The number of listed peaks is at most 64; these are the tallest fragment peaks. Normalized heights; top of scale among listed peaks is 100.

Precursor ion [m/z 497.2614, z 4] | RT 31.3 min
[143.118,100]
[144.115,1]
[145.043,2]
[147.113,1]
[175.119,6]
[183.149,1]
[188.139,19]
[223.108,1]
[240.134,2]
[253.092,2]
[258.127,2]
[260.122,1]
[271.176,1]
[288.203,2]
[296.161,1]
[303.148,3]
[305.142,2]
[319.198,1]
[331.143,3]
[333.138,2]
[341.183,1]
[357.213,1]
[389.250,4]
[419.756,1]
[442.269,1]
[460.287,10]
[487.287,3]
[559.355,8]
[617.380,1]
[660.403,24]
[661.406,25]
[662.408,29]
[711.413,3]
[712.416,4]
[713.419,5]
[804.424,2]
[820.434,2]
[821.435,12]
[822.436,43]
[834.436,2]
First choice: unidentified

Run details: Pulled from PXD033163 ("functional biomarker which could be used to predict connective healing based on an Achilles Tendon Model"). The sample was taken from Homo sapiens. The digestion used trypsin. Fragmentation was done with HCD.